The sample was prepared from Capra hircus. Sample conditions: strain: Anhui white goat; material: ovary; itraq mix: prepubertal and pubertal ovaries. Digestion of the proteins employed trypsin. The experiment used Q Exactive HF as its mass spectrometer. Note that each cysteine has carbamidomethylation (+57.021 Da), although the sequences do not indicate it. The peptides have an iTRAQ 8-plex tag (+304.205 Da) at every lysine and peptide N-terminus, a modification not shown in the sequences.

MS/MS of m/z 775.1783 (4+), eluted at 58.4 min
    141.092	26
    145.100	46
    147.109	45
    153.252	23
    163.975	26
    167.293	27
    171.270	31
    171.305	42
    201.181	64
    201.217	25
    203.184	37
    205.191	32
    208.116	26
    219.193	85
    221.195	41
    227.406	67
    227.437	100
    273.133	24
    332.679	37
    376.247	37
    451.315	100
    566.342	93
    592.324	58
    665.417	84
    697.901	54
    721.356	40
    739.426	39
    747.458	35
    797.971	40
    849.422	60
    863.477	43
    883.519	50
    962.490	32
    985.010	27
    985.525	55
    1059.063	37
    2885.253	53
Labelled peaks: y_1 +K at 451.315, y_2 +D at 566.342, y_3 +V at 665.417, y_5 +AF at 883.519, b_1 +A at 376.247, b_3 +TD at 592.324, b_4 +E at 721.356, b_5 +Q at 849.422, b_6 +L at 962.490, b_7^2 +K at 697.901, b_9^2 +TV at 797.971, b_10^2 +M at 863.477, b_12^2 +EN at 985.010, b_8-18^2 at 739.426
Rank 1: ATDEQLKTVMENFVAFVDK (confident, 99%)
Modified residues: only the fixed ones
Formula: C118[13C]21H225N32[15N]3O41S
Precursor mass error: -3.0 ppm
Backbone bonds with an ion: 13 of 18
Neutral mass: 3096.684 Da
Stretches of unproven order: T2-D3, T8-V9, E11-N12, F13-V14, A15-F16